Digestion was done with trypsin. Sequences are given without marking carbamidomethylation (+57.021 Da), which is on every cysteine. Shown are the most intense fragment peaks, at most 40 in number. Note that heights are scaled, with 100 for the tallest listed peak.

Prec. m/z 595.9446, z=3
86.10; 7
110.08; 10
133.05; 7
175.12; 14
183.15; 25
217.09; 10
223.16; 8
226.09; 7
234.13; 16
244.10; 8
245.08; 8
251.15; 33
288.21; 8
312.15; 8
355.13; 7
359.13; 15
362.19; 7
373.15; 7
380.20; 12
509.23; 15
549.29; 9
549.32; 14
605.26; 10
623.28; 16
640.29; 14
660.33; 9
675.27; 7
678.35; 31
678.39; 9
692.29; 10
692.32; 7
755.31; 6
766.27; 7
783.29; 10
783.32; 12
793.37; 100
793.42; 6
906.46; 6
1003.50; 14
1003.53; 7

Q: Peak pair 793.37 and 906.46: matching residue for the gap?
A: A difference of 113.09 is observed; it matches leucine or isoleucine (L/I), residue mass 113.08.

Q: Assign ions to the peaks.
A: 175.12 is y1, 288.21 is y2, 549.32 is y4, 678.35 is y5, 793.37 is y6, 906.46 is y7, 1003.53 is y8, 251.15 is b2, 380.20 is b3, 509.23 is b4, 623.28 is b5, 312.15 is b5(2+), 783.32 is b6, 660.33 is y5-18, 362.19 is b3-18, 605.26 is b5-18, 766.27 is b6-17, 223.16 is a2, 217.09 is internal DE-28, 226.09 is internal EN-18, 244.10 is internal EN, 245.08 is internal DE, 359.13 is internal DEN

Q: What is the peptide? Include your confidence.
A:
* LHEENCPIDENFIR: confident

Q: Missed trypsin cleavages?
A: None were missed.